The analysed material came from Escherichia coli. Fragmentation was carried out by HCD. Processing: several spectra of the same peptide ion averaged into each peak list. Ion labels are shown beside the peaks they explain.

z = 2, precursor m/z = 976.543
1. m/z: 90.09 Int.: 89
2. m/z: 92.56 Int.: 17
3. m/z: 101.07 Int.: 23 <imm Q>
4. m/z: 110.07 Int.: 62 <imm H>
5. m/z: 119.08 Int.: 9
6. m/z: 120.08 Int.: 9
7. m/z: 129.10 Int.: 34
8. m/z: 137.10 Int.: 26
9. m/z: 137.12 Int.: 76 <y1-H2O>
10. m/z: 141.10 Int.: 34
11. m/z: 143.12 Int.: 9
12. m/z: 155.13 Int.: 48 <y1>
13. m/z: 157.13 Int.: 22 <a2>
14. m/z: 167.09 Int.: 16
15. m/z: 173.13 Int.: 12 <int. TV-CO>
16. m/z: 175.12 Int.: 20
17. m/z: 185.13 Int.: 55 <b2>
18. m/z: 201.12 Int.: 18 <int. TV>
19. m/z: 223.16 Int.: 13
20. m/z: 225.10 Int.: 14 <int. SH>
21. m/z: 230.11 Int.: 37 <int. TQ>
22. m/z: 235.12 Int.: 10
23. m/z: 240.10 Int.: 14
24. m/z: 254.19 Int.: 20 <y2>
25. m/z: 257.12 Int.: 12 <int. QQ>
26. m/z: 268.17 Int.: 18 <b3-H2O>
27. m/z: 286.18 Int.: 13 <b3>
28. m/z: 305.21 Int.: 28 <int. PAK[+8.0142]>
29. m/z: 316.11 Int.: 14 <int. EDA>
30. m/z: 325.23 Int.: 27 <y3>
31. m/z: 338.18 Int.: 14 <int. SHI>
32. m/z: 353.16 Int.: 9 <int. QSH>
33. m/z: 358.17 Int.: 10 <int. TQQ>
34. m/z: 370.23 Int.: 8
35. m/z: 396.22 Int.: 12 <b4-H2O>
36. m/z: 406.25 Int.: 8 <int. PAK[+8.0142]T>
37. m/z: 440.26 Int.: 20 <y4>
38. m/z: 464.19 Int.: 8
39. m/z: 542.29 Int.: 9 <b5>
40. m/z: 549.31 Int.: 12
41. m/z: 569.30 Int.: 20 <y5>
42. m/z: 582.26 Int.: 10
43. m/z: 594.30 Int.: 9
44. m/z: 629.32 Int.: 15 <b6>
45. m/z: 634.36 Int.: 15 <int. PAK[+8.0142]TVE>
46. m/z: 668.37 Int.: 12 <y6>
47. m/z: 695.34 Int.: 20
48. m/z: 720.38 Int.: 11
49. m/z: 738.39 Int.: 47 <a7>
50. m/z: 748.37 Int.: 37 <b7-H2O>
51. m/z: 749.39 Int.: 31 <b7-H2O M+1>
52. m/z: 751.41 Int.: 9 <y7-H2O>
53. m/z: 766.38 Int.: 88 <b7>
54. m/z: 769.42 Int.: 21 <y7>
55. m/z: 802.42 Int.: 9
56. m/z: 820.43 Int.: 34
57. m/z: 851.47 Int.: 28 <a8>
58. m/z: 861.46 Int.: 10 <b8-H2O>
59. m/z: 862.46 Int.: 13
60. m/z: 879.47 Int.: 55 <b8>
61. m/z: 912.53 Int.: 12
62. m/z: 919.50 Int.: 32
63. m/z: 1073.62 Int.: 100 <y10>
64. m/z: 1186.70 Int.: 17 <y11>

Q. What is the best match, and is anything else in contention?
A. LATQQSHIPAK[+8.0142]TVEDAVK[+8.0142] (0.99)